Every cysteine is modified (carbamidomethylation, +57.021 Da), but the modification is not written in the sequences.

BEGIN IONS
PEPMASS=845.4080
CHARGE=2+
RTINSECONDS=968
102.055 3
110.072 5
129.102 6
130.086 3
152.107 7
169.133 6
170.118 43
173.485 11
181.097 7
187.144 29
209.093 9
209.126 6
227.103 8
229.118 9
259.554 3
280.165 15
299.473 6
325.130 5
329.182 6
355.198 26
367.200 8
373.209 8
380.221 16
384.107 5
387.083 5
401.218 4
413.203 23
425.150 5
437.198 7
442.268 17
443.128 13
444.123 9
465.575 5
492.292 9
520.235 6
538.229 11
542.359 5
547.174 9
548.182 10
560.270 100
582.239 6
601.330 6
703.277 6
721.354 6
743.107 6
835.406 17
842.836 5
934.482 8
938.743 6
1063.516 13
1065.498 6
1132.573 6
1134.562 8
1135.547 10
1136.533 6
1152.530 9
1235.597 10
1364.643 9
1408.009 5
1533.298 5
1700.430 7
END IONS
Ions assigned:
492.292 y3+
721.354 y5+
835.406 y6+
934.482 y7+
1063.516 y8+
1134.562 y9+
1235.597 y10+
1364.643 y11+
227.103 b2+
129.102 y1-H2O+
130.086 y1-NH3+
209.093 b2-H2O+
437.198 b4-H2O+
1065.498 b10-H2O+
102.055 a1+
Best hit: EPVETAEVNNDK(hib)MK
ID confidence: highly likely, 85%
Precursor mass error: +5.2 ppm | Share of listed intensity explained: 19% | Bond coverage: 9 of 13 | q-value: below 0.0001 | Measured neutral mass: 1688.801 Da

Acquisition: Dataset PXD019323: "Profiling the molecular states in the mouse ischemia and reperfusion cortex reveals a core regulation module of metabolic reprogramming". The sample originates from Mus musculus. The proteins underwent trypsin digestion. Run on Q Exactive Plus, fragmented with HCD.